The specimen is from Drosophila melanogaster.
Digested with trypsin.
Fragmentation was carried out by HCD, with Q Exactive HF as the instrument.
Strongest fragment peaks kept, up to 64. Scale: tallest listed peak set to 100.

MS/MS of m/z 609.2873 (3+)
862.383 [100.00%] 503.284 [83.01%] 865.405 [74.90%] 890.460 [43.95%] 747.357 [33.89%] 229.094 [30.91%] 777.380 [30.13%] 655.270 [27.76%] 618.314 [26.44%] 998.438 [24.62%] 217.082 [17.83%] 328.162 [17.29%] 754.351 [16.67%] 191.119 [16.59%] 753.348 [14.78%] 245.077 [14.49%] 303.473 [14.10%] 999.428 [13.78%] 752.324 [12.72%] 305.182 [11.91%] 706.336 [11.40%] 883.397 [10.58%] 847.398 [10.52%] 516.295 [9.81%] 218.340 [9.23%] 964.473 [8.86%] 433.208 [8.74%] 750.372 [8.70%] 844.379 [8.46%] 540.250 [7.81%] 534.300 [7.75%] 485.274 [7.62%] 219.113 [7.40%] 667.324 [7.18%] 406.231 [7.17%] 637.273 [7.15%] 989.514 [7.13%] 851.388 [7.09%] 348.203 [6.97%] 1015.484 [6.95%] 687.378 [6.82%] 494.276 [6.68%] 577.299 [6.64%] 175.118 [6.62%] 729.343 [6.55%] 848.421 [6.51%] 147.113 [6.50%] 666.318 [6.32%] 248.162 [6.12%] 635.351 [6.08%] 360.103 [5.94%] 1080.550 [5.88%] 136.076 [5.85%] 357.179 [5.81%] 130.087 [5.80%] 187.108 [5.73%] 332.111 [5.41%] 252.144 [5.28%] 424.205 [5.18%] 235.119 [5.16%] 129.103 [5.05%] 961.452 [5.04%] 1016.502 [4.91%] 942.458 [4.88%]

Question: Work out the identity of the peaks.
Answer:
147.11	y1 +K
248.16	y2 +T
305.18	y3 +G
406.23	y4 +T
503.28	y5 +P
252.14	y5++
618.31	y6 +D
747.36	y7 +E
862.38	y8 +D
961.45	y9 +V
348.20	b3 +LPH
534.30	b5 +SV
635.35	b6 +T
750.37	b7 +D
865.41	b8 +D
433.21	b8++
964.47	b9 +V
540.25	b10++ +D
129.10	y1-H2O
130.09	y1-NH3
485.27	y5-H2O
729.34	y7-H2O
844.38	y8-H2O
516.30	b5-H2O
847.40	b8-H2O
424.21	b8-H2O++
752.32	b14-H2O++
187.11	int SV
217.08	int TD
235.12	int PH
245.08	int DE
332.11	int TDD
357.18	int PTGT
360.10	int DED

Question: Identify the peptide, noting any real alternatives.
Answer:
#1 LPHSVTDDVDEDPTGTK - secure, 99%

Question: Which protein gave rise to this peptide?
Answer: Splicing factor 3B subunit 3 (Sf3b3, Q9W0M7), residues 1068 to 1084.

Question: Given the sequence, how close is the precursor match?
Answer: Using the theoretical m/z of 609.2865, one obtains an error of +1.3 ppm.

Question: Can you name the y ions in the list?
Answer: y1, y2, y3, y4, y5, y6, y7, y8 and y9.